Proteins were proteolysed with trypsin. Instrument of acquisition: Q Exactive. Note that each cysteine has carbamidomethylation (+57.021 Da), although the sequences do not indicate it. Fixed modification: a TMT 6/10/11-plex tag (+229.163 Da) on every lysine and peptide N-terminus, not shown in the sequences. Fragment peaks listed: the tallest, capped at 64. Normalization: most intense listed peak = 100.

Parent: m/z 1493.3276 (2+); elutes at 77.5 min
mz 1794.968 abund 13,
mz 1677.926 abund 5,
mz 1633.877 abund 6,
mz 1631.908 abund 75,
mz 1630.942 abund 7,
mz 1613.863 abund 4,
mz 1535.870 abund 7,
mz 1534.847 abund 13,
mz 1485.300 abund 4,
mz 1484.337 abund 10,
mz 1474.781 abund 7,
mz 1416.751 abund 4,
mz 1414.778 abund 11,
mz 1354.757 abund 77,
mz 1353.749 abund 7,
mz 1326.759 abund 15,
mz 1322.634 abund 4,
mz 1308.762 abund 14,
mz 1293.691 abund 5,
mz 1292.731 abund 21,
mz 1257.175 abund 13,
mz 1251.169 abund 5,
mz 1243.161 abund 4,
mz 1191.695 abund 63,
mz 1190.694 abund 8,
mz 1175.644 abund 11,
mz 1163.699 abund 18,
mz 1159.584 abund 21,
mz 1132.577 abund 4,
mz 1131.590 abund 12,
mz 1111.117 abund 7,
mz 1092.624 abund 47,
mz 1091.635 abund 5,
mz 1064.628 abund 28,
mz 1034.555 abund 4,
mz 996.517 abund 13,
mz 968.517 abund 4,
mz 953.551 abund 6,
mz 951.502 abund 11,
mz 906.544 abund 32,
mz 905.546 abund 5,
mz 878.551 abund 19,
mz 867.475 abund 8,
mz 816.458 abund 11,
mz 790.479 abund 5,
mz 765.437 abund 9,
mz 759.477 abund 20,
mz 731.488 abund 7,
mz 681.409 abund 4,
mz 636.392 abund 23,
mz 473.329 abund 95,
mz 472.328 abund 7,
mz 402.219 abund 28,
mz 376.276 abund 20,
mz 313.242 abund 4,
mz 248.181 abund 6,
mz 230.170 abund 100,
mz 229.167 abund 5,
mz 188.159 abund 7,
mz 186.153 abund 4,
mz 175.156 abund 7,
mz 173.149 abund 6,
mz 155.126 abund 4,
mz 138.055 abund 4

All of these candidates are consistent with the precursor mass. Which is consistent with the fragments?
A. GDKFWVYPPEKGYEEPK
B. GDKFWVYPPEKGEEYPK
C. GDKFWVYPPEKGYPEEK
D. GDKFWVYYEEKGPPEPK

B. Ion matches (b and y): 17 for A, 20 for B, 15 for C and 13 for D.

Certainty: secure, 99%
Identified fragments: whole tag = 230.170, y2 = 473.329, b7 = 1354.757, y10 = 1631.908, b6 = 1191.695, b5 = 1092.624, b4 = 906.544, b2 = 402.219, a5 = 1064.628, y3 = 636.392, y15²⁺ = 1292.731, y1 = 376.276, b3 = 759.477, a4 = 878.551, a6 = 1163.699, a7 = 1326.759, y7 = 1308.762, b15²⁺ = 1257.175, y9 = 1534.847, y11 = 1794.968, y6 = 951.502, y10²⁺ = 816.458, b14²⁺ = 1175.644, precursor-H2O²⁺ = 1484.337, y4 = 765.437, int PPEKGE = 867.475, b13²⁺ = 1111.117, a3 = 731.488, int KFWV = 790.479